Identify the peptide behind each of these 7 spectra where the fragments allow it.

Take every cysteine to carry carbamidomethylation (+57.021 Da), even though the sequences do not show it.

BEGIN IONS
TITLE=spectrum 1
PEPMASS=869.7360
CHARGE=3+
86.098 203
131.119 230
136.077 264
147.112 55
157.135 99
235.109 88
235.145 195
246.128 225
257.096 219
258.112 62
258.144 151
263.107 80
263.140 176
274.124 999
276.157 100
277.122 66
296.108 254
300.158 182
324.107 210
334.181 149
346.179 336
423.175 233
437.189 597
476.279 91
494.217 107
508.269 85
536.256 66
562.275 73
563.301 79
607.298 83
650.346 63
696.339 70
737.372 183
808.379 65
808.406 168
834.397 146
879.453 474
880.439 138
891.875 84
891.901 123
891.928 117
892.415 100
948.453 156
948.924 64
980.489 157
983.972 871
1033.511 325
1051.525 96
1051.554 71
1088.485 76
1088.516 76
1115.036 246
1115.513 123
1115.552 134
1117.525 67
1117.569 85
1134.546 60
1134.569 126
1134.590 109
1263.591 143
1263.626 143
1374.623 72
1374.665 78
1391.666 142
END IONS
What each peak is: no assignments
Possible sequences: no reliable match
Measured neutral mass: 2606.186 Da

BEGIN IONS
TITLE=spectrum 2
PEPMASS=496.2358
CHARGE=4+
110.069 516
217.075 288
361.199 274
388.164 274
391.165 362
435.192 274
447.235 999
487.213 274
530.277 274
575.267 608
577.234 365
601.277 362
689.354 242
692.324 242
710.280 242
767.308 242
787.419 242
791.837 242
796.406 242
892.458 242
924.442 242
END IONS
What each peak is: no assignments
Possible sequences: unassigned
Measured neutral mass: 1980.914 Da

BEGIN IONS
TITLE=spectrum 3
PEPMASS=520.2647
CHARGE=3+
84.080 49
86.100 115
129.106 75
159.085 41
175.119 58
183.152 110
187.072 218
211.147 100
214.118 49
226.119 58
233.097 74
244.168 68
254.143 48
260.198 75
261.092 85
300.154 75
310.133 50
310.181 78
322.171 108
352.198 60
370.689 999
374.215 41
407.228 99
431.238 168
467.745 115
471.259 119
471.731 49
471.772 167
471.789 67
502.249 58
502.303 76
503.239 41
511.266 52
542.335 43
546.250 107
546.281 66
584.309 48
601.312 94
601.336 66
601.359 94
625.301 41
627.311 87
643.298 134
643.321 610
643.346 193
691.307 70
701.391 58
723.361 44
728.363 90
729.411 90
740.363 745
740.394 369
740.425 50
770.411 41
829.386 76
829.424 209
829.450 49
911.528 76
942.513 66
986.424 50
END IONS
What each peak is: no assignments
Possible sequences: unassigned
Measured neutral mass: 1557.772 Da

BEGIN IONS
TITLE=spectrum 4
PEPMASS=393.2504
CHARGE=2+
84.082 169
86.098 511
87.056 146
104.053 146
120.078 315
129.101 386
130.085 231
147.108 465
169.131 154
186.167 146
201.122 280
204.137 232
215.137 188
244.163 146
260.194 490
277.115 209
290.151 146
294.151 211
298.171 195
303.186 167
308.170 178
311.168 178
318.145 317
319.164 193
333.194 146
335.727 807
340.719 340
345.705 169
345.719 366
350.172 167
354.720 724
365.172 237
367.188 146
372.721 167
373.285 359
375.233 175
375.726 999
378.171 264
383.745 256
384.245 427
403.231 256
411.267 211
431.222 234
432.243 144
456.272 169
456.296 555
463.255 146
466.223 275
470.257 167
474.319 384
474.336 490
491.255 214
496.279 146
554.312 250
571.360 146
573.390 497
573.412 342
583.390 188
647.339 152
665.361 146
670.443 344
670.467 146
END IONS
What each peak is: no assignments
Possible sequences: unassigned
Measured neutral mass: 784.486 Da

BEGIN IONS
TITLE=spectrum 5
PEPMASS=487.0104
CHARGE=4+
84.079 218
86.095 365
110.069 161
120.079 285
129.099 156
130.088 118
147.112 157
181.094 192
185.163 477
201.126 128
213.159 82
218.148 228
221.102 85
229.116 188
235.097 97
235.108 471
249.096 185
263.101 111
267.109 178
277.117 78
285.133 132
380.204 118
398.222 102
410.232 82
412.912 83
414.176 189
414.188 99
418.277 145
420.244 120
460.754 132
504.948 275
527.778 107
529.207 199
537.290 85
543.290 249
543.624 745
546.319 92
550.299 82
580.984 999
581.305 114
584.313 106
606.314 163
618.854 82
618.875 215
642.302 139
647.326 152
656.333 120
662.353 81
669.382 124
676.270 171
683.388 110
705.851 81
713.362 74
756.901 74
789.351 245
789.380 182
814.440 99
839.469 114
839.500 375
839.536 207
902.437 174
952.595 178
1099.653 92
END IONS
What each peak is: no assignments
Possible sequences: unidentified
Measured neutral mass: 1944.012 Da

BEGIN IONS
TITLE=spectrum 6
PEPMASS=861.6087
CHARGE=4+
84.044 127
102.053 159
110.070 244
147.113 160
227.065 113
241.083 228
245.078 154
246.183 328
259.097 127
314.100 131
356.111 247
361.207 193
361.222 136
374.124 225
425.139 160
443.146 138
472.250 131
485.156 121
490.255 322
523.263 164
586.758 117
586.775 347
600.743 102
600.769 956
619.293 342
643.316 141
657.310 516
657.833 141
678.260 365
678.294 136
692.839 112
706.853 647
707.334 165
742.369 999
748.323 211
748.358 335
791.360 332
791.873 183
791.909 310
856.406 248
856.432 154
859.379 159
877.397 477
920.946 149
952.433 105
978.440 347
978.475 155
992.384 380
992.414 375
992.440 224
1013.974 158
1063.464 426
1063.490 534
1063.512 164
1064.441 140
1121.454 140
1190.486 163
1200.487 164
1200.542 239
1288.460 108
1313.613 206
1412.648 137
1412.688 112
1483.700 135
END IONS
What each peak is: no assignments
Possible sequences: no reliable match
Measured neutral mass: 3442.406 Da

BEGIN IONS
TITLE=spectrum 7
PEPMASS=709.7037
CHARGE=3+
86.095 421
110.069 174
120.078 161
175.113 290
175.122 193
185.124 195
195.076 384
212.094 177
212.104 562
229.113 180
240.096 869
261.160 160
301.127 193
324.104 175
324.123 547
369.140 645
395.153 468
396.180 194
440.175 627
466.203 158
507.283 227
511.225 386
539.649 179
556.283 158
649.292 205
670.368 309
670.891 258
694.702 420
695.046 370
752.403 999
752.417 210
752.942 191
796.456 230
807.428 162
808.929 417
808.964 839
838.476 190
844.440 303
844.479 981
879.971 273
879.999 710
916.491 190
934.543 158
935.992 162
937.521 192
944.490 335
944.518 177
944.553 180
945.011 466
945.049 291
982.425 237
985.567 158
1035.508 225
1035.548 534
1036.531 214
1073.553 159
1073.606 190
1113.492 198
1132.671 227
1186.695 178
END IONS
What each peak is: no assignments
Possible sequences: no peptide assigned
Measured neutral mass: 2126.089 Da

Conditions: The biological material was derived from Homo sapiens. Protease for the digest: trypsin. The peptides were measured on TripleTOF 5600.